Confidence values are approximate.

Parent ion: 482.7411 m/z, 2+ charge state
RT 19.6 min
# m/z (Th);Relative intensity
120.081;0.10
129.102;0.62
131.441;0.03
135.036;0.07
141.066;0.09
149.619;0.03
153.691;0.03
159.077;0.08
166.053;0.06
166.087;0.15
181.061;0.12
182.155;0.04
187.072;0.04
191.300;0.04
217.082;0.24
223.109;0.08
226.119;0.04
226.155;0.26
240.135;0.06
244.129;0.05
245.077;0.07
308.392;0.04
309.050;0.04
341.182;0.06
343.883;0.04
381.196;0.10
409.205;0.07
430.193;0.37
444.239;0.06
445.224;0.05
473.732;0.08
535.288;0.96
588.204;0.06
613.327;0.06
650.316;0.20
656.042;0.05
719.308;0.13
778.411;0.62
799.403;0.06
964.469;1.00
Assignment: GEKDPKSGF
Match probability: 99%
Molecular formula: C42H65N11O15; Error: +1.5 ppm; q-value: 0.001; Protein: Cytoplasmic FMR1-interacting protein 1 (CYFIP1, Q7L576); Organism: Homo sapiens
What each peak is: {"120.08": "Imm-F", "159.08": "a2", "166.09": "y1", "187.07": "b2", "223.11": "y2", "226.16": "internal PK", "244.13": "internal KD", "341.18": "internal KDP", "381.20": "y7-NH3++", "430.19": "b4", "445.22": "y8-H2O++", "473.73": "prec-H2O++", "535.29": "y5", "650.32": "y6", "778.41": "y7", "799.40": "b8", "964.47": "prec"}

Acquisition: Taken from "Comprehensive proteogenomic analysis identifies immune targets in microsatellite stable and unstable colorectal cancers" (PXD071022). Organism(s): Homo sapiens. Sample details: material: primary tumor tissue (large intestine); clinical group: colorectal adenocarcinoma; extract: HLA class I peptides (W6/32 immunoprecipitation). Measurement was carried out with no protease digestion. Data acquired on Orbitrap Ascend.